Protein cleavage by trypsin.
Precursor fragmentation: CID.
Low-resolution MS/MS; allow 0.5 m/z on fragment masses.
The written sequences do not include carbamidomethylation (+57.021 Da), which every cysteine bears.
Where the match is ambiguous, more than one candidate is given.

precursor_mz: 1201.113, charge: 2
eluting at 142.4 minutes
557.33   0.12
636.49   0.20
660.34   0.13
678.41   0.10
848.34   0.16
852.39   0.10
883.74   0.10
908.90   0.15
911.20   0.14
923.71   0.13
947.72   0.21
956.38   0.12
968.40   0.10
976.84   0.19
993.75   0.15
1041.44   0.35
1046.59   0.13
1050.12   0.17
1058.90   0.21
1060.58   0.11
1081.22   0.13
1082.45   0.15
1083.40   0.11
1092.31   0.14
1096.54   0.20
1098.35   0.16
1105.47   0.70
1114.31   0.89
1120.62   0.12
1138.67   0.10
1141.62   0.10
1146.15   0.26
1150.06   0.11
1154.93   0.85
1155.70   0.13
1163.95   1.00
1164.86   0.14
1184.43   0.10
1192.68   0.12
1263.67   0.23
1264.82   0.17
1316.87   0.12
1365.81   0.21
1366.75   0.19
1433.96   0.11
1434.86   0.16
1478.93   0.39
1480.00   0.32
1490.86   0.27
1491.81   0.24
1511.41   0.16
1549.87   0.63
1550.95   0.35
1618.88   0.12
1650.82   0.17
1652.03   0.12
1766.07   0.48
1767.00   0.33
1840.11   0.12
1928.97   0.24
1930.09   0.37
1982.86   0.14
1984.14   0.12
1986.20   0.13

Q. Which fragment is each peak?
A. y6 = 636.49; y8 +TD = 852.39; y9 +A = 923.71; y12 +ARI = 1263.67; y14 +GL = 1433.96; y15 +G = 1490.86; y16 +Q = 1618.88; y20 = 1982.86; b10 = 968.40; b12 +GL = 1138.67; b14 +AR = 1365.81; b15 +I = 1478.93; b16 +A = 1549.87; b17 +T = 1650.82; b18 +D = 1766.07; b19 +Y = 1928.97; b20 +G = 1986.20; b20++ = 993.75; b21++ +L = 1050.12; b22++ +Q = 1114.31; b23++ +V = 1163.95; b12-H2O = 1120.62; y18-H2O++ or b9 = 911.20; y12 13C = 1264.82; b14 13C = 1366.75; b15 13C = 1480.00; y15 13C = 1491.81; b16 13C = 1550.95; b18 13C = 1767.00

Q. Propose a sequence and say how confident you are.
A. FSAIGSGYQGGLARIATDYGLQVG
Confidence in the match: firm, 99%

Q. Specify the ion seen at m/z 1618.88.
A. m/z 1618.88 is identified as y16, representing the last 16 residues (QGGLARIATDYGLQVG), charge 1+.